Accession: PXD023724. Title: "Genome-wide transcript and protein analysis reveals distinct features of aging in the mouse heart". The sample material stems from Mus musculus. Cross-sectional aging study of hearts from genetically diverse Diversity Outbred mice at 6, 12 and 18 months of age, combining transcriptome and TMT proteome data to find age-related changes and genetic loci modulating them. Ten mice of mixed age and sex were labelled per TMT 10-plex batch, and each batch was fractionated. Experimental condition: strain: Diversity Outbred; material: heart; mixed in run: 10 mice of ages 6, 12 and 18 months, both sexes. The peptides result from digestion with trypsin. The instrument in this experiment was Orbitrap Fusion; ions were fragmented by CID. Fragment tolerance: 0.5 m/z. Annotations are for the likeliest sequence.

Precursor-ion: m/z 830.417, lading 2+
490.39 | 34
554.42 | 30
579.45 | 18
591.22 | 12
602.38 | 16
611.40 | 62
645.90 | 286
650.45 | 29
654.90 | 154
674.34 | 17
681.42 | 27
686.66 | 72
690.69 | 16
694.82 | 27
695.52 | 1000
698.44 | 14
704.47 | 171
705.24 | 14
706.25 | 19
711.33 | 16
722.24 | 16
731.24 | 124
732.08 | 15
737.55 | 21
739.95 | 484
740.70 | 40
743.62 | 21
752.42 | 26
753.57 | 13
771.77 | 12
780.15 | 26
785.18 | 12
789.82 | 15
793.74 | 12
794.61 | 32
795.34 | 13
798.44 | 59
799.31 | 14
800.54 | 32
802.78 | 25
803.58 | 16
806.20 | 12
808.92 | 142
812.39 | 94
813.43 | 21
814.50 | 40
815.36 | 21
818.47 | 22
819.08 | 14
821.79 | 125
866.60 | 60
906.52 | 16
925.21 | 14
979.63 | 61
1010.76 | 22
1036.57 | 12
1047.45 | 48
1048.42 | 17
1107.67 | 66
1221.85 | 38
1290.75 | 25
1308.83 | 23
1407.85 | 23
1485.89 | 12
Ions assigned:
- y6, 681.42
- y7, 794.61
- b3, 650.45
- b4, 737.55
- b5, 866.60
- b6, 979.63
- b7, 1107.67
- b8, 1221.85
- b9, 1308.83
- b10, 1407.85
- b9-H2O, 1290.75
- precursor-H2O^2, 821.79
Potential peptides: {"[+229.1629]-YWASELQNSVAY": "fairly high"}
Modified residues: a TMT 6/10/11-plex tag on the N-terminus; Formula: C74[13C]4H111N16[15N]O23; Theoretical neutral mass: 1658.8143 Da; Intensity explained: 13%; Bond coverage: 8 of 11; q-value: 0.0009; Cleavage: one end was not made by the enzyme; Order not fixed by the main ion series: Y1-A3, A11-Y12